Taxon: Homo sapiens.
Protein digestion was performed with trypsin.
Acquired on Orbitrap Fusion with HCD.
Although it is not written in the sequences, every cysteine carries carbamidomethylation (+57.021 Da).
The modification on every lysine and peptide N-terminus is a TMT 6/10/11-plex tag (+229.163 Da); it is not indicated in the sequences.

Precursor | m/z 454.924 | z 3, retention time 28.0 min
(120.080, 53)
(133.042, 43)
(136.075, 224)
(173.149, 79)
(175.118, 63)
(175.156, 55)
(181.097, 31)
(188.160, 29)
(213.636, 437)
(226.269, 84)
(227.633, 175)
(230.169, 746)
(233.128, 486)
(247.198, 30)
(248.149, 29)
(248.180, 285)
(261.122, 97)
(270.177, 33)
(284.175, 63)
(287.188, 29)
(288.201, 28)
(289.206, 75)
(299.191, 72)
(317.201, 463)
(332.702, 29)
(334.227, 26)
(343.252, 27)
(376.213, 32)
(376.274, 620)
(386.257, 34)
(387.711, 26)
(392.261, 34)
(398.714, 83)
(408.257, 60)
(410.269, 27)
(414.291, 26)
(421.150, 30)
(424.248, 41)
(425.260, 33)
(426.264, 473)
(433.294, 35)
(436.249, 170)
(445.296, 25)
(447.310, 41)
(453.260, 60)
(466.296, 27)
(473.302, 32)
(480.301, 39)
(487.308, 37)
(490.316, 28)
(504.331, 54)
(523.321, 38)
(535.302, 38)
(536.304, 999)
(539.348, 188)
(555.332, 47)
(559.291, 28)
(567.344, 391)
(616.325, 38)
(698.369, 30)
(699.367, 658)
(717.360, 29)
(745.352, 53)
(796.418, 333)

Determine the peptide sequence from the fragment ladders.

Converting the precursor at m/z 454.924 (3+) to neutral mass gives 1361.750 Da.

Series: y; read from: C-terminus; start: water plus a proton (19.018):
y1 376.274: +357.256 = K(+229.16)
y2 536.304: +160.030 = C(+57.02)
y3 699.367: +163.063 = Y
y4 796.418: +97.051 = P
Last y ion to whole peptide (MH+): 566.34 = an open gap

b series, reading in from the N-terminus, initial value a proton (1.007):
b1 317.201: +316.194 = S with the terminal +229.16
b3 567.344: +250.143 = possibly H + L/I (order not shown)

Sequence with mass gaps: S<gap 250.143>PYCK.

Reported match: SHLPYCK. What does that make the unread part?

250.143 Da is HL, whose residues add up to 250.143.
Total: 1361.753 Da calculated, 1361.750 Da from the precursor.

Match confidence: 99%
Peak assignments:
- 133.042: C(cam) immonium
- 136.075: Y immonium
- 227.633: b2 2+
- 230.169: intact tag
- 233.128: int PY-CO
- 261.122: int PY
- 284.175: b3 2+
- 289.206: a1
- 317.201: b1
- 332.702: b4 2+
- 376.274: y1
- 398.714: y4 2+
- 421.150: int PYC
- 426.264: a2
- 436.249: b2-H2O
- 536.304: y2
- 539.348: a3
- 567.344: b3
- 699.367: y3
- 796.418: y4